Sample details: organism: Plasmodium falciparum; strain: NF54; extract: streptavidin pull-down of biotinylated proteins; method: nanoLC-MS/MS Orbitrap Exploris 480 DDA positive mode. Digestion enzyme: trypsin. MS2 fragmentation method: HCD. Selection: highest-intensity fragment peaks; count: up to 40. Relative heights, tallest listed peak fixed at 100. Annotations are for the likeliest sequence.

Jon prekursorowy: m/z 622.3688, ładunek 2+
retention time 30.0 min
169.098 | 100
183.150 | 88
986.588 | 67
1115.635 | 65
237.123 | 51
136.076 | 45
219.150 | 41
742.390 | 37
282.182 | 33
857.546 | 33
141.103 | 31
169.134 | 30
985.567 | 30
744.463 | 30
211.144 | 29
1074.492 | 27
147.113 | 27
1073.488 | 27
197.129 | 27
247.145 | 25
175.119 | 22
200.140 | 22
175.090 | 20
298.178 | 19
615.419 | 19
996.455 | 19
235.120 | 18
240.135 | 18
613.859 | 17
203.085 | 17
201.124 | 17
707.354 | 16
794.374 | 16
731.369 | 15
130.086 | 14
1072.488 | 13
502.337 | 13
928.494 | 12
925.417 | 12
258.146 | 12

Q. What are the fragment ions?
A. 175.119 is y1 +R, 502.337 is y4 +LIT, 615.419 is y5 +L, 744.463 is y6 +E, 857.546 is y7 +L, 986.588 is y8 +E, 1115.635 is y9 +E, 258.146 is b2 +KE, 240.135 is b2-H2O, 613.859 is p-NH3++

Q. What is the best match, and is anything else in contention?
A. KEELELLITR
Probability: 99%

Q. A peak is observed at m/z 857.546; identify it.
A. The ion at m/z 857.546 is y7, corresponding to the last 7 residues (LELLITR), charge 1+.

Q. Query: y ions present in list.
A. y1, y4, y5, y6, y7, y8 and y9.

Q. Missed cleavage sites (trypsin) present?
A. Missed cleavage count: 1; located after K1.